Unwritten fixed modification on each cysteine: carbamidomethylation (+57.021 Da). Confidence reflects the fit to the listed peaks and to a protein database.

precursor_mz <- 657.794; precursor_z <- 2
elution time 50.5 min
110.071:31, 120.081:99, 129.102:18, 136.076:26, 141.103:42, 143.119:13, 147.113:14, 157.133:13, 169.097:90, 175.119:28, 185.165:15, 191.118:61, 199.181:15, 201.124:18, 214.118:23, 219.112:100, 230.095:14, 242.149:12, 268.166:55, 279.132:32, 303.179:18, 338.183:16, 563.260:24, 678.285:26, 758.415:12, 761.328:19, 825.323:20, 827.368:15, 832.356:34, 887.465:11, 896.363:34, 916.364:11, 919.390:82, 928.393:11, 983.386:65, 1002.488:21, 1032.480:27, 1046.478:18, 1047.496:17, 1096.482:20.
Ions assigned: 175.119 [y1 +R], 303.179 [y2 +Q], 563.260 [y4 +ME], 678.285 [y5 +D], 825.323 [y6 +M(+15.99)], 896.363 [y7 +A], 983.386 [y8 +S], 1096.482 [y9 +L], 219.112 [b2 +FA], 761.328 [y6-CH4SO], 919.390 [y8-CH4SO], 1032.480 [y9-CH4SO], 191.118 [a2], 201.124 [internal-LS], 120.081 [immonium F]
Top hit: FALSAM(+15.99)DMEQR, very high, 99%
Molecular formula: C54H87N15O19S2 | Explained intensity: 53% | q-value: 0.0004 | Precursor neutral mass: 1313.573 Da | Order taken from the database: F1-A2, M8-E9

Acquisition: Species of origin: Homo sapiens. The sample: material: laser-microdissected kidney biopsy tissue (FFPE); clinical group: idiopathic nephrotic syndrome. Digestion protease: trypsin. The peptide ions were fragmented by HCD; the mass spectrometer was Orbitrap Exploris 480.